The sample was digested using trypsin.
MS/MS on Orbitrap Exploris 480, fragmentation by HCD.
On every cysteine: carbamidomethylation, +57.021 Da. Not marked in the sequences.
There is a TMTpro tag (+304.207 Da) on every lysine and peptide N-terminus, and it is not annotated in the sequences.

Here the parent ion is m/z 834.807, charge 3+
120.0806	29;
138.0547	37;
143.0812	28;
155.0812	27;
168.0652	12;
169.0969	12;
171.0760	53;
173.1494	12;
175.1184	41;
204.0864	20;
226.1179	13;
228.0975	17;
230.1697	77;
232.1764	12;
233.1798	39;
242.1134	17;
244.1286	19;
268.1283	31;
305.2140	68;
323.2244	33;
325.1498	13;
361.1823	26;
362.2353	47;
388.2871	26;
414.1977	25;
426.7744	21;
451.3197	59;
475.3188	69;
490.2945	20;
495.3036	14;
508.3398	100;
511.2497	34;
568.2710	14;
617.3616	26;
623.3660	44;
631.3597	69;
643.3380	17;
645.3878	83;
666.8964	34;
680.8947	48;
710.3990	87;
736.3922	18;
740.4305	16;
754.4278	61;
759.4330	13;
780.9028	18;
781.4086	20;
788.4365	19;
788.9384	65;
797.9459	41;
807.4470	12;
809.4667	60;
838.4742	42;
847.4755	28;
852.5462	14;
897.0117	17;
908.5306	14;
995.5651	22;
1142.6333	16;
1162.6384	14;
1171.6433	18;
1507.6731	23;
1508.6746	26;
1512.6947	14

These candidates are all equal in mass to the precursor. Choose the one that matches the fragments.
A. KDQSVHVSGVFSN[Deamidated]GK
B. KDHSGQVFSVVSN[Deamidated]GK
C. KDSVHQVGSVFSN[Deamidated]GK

Option B: KDHSGQVFSVVSN[Deamidated]GK. Matched b and y ions stand at 7 for A, 17 for B and 7 for C.

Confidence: confident
Fragment matches:
mz,ion
120.0806,imm(F)
305.2140,cleaved tag
426.7744,b2++
451.3197,y1
495.3036,b3++
508.3398,y2
623.3660,y3
631.3597,b6++
680.8947,b7++
710.3990,y4
754.4278,b8++
788.9384,b9-H2O++
797.9459,b9++
809.4667,y5
838.4742,b10-H2O++
847.4755,b10++
852.5462,b2
897.0117,b11++
908.5306,y6
995.5651,y7
1142.6333,y8